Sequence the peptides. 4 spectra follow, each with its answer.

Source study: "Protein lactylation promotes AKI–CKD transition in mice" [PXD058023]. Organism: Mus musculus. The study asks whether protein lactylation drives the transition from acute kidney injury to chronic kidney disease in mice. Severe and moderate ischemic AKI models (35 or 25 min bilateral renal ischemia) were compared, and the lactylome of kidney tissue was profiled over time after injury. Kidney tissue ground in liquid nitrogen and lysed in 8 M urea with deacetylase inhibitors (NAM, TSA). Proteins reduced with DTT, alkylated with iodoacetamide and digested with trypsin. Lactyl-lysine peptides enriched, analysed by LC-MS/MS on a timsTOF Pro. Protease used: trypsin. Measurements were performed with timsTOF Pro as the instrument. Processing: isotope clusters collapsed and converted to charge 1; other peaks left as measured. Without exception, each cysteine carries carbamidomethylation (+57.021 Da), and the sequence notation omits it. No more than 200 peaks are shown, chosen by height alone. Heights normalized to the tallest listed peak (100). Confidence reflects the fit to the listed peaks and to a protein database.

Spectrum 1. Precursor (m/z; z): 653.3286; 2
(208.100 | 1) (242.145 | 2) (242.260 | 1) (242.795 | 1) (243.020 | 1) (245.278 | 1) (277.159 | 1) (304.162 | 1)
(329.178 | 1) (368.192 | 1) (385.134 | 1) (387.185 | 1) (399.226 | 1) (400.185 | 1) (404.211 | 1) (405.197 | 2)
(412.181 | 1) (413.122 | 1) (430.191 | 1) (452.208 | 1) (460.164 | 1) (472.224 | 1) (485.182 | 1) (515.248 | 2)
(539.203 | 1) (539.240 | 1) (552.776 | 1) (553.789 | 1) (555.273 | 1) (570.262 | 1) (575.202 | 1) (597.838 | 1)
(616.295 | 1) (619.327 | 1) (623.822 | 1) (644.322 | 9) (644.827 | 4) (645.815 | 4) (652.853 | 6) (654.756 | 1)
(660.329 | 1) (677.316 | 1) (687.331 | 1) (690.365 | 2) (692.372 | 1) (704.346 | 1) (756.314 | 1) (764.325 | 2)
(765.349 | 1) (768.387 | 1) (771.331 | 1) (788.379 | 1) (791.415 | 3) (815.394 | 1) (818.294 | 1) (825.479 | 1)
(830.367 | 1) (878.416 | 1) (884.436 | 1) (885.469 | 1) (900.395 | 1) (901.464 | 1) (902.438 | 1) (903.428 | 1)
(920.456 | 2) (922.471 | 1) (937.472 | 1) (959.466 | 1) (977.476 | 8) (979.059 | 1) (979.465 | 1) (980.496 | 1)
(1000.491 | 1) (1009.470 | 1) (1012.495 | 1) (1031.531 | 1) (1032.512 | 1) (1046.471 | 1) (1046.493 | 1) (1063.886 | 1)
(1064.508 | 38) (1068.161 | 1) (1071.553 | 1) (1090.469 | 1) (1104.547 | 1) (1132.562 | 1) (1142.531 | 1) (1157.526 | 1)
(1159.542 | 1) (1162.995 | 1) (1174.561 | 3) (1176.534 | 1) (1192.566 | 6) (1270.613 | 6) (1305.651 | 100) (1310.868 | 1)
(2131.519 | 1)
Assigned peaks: 405.197 -> y3, 619.327 -> y4, 690.365 -> y5, 791.415 -> y6, 920.456 -> y7, 977.476 -> y8, 1064.508 -> y9, 1192.566 -> y10, 329.178 -> b3, 515.248 -> b5, 616.295 -> b6, 687.331 -> b7, 901.464 -> b8, 1159.542 -> b10, 387.185 -> y3-H2O, 902.438 -> y7-H2O, 903.428 -> y7-NH3, 959.466 -> y8-H2O, 1046.493 -> y9-H2O, 1174.561 -> y10-H2O, 368.192 -> b4-H2O, 884.436 -> b8-NH3, 1012.495 -> b9-H2O, 644.322 -> prec-H2O²⁺, 1305.651 -> prec, 644.827 -> prec-H2O²⁺ iso1
Leading candidate: LQSGETAK(hib)EEK
Probability correct: 0.90
Precursor mass error: -2.5 ppm
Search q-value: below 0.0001
Stretches of unproven order: none

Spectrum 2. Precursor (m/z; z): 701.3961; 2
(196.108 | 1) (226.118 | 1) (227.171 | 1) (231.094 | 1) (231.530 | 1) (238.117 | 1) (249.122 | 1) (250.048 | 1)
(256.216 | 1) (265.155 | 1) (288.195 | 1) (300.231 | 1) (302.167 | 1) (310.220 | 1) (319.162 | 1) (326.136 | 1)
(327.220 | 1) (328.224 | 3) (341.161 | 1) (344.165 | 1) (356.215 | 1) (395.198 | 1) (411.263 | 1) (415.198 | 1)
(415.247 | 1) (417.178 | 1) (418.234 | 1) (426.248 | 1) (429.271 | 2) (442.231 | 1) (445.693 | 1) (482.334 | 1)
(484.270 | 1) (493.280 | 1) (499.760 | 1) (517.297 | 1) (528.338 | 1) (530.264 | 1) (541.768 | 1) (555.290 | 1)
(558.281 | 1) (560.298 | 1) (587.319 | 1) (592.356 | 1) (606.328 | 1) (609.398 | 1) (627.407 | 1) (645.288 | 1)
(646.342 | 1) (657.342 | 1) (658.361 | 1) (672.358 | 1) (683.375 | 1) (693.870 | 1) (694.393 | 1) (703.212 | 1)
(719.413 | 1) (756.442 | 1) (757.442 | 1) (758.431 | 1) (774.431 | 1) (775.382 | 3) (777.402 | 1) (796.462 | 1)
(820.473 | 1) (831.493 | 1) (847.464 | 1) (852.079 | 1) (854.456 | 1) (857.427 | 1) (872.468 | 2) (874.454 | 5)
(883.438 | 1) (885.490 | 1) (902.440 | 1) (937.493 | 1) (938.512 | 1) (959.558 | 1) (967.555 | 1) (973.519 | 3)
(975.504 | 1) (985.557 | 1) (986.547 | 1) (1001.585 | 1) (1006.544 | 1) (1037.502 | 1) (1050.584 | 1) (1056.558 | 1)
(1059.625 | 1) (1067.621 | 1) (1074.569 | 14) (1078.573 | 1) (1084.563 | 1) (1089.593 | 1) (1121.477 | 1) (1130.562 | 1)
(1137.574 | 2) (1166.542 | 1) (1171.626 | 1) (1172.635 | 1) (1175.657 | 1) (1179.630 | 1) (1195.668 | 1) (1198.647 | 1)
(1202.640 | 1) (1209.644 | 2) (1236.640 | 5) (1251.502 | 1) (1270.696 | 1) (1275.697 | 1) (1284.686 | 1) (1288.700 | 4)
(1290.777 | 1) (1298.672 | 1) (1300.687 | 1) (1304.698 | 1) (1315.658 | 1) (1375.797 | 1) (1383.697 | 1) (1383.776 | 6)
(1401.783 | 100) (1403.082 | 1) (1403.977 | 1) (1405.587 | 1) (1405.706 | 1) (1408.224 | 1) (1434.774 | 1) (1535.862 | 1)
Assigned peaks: 319.162 -> y3, 418.234 -> y4, 517.297 -> y5, 646.342 -> y6, 775.382 -> y7, 874.454 -> y8, 973.519 -> y9, 1074.569 -> y10, 1288.700 -> y11, 328.224 -> b2, 429.271 -> b3, 528.338 -> b4, 627.407 -> b5, 756.442 -> b6, 885.490 -> b7, 1198.647 -> b10, 857.427 -> y8-NH3, 1056.558 -> y10-H2O, 1270.696 -> y11-H2O, 411.263 -> b3-H2O, 609.398 -> b5-H2O, 484.270 -> b8-NH3²⁺, 300.231 -> a2, 1401.783 -> prec
Leading candidate: IK(hib)TVVEEVVDGK
Probability correct: 0.90
Precursor mass error: +1.0 ppm
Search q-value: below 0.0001
Protein match: Keratin, type I cytoskeletal 20 (Krt20, Q9D312)
Stretches of unproven order: G11-K12

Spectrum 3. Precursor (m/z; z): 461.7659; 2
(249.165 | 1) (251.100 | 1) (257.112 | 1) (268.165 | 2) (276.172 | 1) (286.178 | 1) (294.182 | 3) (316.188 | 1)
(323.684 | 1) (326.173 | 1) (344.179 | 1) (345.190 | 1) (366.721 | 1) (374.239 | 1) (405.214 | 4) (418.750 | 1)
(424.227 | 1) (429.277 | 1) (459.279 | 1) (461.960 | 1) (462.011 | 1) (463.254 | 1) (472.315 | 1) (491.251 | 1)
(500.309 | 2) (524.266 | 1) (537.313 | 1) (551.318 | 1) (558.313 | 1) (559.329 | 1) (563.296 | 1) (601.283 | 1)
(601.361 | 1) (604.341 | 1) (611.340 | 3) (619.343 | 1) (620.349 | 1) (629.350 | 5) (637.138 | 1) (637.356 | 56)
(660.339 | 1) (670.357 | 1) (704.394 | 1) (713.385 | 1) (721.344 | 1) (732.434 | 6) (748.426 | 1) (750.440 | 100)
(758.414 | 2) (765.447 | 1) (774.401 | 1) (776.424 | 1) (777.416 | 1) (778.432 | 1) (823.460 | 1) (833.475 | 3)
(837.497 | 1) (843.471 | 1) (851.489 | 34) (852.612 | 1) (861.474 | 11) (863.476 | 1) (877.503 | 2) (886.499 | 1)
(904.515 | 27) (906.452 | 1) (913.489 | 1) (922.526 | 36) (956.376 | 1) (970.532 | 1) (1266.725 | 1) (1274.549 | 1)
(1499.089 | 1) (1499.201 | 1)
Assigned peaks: 294.182 -> y2, 637.356 -> y4, 750.440 -> y5, 851.489 -> y6, 286.178 -> b3, 500.309 -> b4, 629.350 -> b5, 776.424 -> b6, 276.172 -> y2-H2O, 405.214 -> y3-H2O, 619.343 -> y4-H2O, 732.434 -> y5-H2O, 366.721 -> y5-H2O²⁺, 833.475 -> y6-H2O, 268.165 -> b3-H2O, 611.340 -> b5-H2O, 758.414 -> b6-H2O, 472.315 -> a4, 748.426 -> a6, 922.526 -> prec, 316.188 -> int K(hib)E-CO, 326.173 -> int K(hib)E-H2O, 344.179 -> int K(hib)E, 491.251 -> int K(hib)EF, 558.313 -> int TLK(hib)E
Leading candidate: ATLK(hib)EFK
Probability correct: 0.90
Precursor mass error: +0.1 ppm
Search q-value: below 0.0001
Protein match: Serine hydroxymethyltransferase, cytosolic (Shmt1, P50431)
Stretches of unproven order: none

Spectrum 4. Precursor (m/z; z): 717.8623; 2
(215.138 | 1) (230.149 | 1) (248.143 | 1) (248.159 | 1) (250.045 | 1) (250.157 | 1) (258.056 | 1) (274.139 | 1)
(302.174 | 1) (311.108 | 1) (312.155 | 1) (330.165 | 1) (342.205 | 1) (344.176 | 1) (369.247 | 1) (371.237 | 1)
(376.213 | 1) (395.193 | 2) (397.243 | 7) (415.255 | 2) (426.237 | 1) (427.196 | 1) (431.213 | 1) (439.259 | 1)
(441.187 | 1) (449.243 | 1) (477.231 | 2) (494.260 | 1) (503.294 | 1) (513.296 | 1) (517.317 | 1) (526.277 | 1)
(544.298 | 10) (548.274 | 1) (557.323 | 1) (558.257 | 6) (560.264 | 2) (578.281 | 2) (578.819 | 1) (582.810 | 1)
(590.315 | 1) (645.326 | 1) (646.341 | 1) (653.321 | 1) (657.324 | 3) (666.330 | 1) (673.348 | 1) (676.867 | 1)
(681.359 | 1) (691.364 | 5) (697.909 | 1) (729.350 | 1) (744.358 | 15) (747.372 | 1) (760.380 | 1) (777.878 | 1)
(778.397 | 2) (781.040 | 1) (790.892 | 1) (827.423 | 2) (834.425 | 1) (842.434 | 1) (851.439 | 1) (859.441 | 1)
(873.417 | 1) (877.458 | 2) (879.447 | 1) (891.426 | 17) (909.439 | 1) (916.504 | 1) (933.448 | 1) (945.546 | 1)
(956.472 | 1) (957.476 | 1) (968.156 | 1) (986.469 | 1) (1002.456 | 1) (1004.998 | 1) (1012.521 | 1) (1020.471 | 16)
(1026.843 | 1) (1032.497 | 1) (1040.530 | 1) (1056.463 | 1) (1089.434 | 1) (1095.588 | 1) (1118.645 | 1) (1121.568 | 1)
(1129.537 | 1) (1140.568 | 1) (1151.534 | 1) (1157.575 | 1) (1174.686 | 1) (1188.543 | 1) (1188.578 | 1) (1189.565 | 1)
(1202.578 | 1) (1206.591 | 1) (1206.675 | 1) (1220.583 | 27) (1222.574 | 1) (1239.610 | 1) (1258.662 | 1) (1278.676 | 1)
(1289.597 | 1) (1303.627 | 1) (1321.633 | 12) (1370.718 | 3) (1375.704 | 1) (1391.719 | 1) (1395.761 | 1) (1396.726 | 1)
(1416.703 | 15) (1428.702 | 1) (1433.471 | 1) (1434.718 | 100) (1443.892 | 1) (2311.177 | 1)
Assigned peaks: 248.159 -> y2, 395.193 -> y3, 558.257 -> y4, 657.324 -> y5, 744.358 -> y6, 891.426 -> y7, 1020.471 -> y8, 1220.583 -> y9, 1321.633 -> y10, 215.138 -> b2, 415.255 -> b3, 544.298 -> b4, 691.364 -> b5, 778.397 -> b6, 877.458 -> b7, 1040.530 -> b8, 230.149 -> y2-H2O, 494.260 -> y4-CH4SO, 827.423 -> y7-CH4SO, 873.417 -> y7-H2O, 956.472 -> y8-CH4SO, 1002.456 -> y8-H2O, 1202.578 -> y9-H2O, 1303.627 -> y10-H2O, 397.243 -> b3-H2O, 673.348 -> b5-H2O, 760.380 -> b6-H2O, 1434.718 -> prec, 312.155 -> int K(lac)E-H2O, 330.165 -> int K(lac)E, 431.213 -> int TK(lac)E, 477.231 -> int K(lac)EF, 578.281 -> int TK(lac)EF
Leading candidate: LTK(lac)EFSVYM(ox)TK
Probability correct: 0.90
Precursor mass error: -0.8 ppm
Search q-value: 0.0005
Protein match: Aspartate aminotransferase, mitochondrial (Got2, P05202)
Stretches of unproven order: T10-K11